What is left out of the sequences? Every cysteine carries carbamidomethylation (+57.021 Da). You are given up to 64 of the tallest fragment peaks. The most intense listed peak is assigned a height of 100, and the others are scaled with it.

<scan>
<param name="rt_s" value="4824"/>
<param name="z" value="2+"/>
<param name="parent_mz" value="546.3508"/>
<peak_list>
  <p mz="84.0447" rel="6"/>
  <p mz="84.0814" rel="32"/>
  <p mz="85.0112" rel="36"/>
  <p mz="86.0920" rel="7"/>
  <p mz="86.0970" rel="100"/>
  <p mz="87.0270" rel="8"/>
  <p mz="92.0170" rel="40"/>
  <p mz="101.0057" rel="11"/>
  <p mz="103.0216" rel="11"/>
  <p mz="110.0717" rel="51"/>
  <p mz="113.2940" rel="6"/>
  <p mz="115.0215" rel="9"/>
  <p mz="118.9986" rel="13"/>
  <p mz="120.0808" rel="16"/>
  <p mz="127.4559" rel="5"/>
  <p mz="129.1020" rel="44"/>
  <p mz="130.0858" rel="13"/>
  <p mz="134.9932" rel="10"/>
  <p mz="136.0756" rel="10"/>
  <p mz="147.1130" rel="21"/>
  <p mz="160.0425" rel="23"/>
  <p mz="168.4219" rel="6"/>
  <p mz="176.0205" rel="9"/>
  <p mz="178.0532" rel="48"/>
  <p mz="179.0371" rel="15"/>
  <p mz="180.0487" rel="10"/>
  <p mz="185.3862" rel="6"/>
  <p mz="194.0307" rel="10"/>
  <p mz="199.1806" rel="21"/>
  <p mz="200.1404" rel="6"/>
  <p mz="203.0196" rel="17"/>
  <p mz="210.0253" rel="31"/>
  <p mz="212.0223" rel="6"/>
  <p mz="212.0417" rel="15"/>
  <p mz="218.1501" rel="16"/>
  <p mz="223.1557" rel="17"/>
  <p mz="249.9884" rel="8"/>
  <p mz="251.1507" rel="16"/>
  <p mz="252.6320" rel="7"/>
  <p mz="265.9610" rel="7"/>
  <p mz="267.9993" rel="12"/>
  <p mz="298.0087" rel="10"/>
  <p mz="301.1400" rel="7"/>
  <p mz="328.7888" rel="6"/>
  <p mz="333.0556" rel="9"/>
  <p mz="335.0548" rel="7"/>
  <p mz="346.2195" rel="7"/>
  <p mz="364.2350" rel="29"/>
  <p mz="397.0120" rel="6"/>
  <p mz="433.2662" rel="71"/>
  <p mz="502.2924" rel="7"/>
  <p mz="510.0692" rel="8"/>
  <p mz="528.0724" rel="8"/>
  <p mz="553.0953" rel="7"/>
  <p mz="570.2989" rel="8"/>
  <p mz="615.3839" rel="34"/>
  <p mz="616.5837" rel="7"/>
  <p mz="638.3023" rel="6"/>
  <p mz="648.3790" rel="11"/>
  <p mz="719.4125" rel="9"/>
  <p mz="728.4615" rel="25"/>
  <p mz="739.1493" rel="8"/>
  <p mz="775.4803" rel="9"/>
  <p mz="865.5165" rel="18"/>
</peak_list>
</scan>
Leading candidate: LLHILQGVAK
Estimated probability: 99%
Other possibilities: none
PTMs: none | Elemental formula: C51H90N14O12 | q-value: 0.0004
Fragment assignments:
86.0970,imm. L/I
433.2662,y8²⁺
110.0717,imm. H
129.1020,y1-H2O
615.3839,y6
84.0814,imm. K-NH3
364.2350,b3
728.4615,y7
199.1806,a2
147.1130,y1
865.5165,y8
218.1501,y2
130.0858,y1-NH3
775.4803,b7
346.2195,b3-H2O
502.2924,y5
200.1404,y2-H2O
84.0447,imm. Q-NH3

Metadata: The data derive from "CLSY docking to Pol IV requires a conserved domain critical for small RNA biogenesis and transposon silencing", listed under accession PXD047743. The analysed material came from Arabidopsis thaliana. Experimental condition: material: flowers, immunoprecipitated. Cleavage enzyme: trypsin. The mass spectrometer used for acquisition was Q Exactive.